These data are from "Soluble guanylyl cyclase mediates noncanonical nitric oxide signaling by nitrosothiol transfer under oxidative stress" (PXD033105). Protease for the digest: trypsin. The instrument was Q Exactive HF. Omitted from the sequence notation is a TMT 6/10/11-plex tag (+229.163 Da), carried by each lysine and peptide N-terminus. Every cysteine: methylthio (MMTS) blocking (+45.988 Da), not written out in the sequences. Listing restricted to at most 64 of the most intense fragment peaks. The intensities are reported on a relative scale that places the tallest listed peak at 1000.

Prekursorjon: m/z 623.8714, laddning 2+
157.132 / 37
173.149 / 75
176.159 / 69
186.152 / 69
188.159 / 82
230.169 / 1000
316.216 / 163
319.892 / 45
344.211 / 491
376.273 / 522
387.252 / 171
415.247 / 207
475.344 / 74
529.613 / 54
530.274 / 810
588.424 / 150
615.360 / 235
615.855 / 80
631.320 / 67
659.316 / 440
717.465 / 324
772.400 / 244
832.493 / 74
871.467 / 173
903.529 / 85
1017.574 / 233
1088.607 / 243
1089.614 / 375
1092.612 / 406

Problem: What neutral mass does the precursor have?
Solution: Neutral mass: 1245.728 Da; formula: (m/z − 1.00728) × 2.

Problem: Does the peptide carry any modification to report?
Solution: No.

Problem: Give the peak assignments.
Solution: 376.273 (y1 +K), 475.344 (y2 +V), 588.424 (y3 +L), 717.465 (y4 +E), 832.493 (y5 +D), 903.529 (y6 +A), 344.211 (b1 +N), 415.247 (b2 +A), 530.274 (b3 +D), 659.316 (b4 +E), 772.400 (b5 +L), 871.467 (b6 +V), 316.216 (a1), 387.252 (a2), 631.320 (a4), 615.360 (precursor-NH3^2), 230.169 (intact tag)

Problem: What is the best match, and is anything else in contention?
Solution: NADELVK
Est. probability: 99%

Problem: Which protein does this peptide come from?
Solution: T-complex protein 1 subunit alpha (Tcp1, P11983, Mus musculus), residues 103 to 109 (shared; other genes: 2).

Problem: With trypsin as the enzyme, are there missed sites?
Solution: No missed sites.

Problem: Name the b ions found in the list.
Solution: b1, b2, b3, b4, b5 and b6.